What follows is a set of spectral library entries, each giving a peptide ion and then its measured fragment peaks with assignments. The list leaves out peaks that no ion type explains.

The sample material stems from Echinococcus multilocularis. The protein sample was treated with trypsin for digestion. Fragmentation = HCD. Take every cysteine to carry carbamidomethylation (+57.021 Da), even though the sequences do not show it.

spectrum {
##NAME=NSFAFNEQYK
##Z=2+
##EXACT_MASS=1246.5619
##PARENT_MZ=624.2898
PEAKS
87.056 : 122 a1
101.072 : 69 imm(Q)
120.081 : 1000 imm(F)
129.102 : 156 y1-18
130.087 : 89 y1-17
136.076 : 137 imm(Y)
147.113 : 126 y1
174.087 : 311 a2
191.118 : 111 internal-FA-28
202.082 : 259 b2
207.112 : 130 internal-SF-28
219.113 : 93 internal-FA
235.106 : 64 internal-SF
244.092 : 60 internal-NE
262.120 : 68 internal-FN
310.177 : 116 y2
331.139 : 119 b3-18
332.120 : 103 b3-17
349.151 : 204 b3
372.151 : 73 internal-NEQ
421.209 : 90 y3-17
438.237 : 60 y3
567.277 : 76 y4
681.321 : 155 y5
828.388 : 237 y6
899.426 : 272 y7
1046.495 : 85 y8
}
Match confidence: 99%

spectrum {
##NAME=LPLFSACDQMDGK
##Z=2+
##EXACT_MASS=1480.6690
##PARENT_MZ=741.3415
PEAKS
120.081 : 234 imm(F)
129.102 : 213 y1-18
130.087 : 70 y1-17
133.043 : 54 imm(C(cam))
147.113 : 85 y1
183.149 : 925 a2
204.134 : 300 y2
211.144 : 1000 b2
306.217 : 51 b3-18
319.161 : 170 y3
324.228 : 162 b3
358.213 : 189 internal-PLF
404.122 : 70 internal-CDQ
443.301 : 84 a4
450.202 : 139 y4
471.297 : 50 b4
561.236 : 113 y5-17
578.260 : 125 y5
684.800 : 80 y12^2
693.292 : 75 y6
853.317 : 180 y7
924.355 : 222 y8
993.379 : 52 y9-18
1011.387 : 492 y9
1158.454 : 540 y10
1271.537 : 181 y11
}
Match confidence: 99%

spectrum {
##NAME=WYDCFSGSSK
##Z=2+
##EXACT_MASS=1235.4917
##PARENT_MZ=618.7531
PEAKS
120.081 : 197 imm(F)
129.102 : 237 y1-18
130.087 : 118 y1-17
133.043 : 126 imm(C(cam))
136.076 : 232 imm(Y)
147.113 : 157 y1
159.092 : 1000 imm(W)
234.145 : 140 y2
248.070 : 68 internal-DC-28
276.065 : 92 internal-DC
321.176 : 112 y3
322.154 : 388 a2
378.198 : 203 y4
465.232 : 312 y5
612.298 : 185 y6
772.325 : 252 y7
869.343 : 61 y8-18
887.355 : 483 y8
1050.413 : 202 y9
}
Match confidence: 99%

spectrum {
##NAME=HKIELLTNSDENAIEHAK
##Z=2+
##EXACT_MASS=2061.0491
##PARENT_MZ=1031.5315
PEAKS
209.103 : 544 internal-HA
243.134 : 182 internal-IE
248.151 : 660 b2-18
266.162 : 1000 b2
267.109 : 195 internal-EH
355.207 : 601 y3
356.215 : 181 internal-IEL
361.235 : 671 b3-18
379.245 : 472 b3
380.194 : 119 internal-IEH
466.242 : 227 y4-18
484.249 : 533 y4
508.287 : 287 b4
621.368 : 413 b5
734.450 : 397 b6
782.410 : 203 y7
911.461 : 125 y8
922.950 : 142 b16^2
1022.531 : 207 precursor-18^2
1227.562 : 280 y11
1328.612 : 496 y12
1441.677 : 489 y13
1683.816 : 204 y15
1796.879 : 347 y16
}
Match confidence: 99%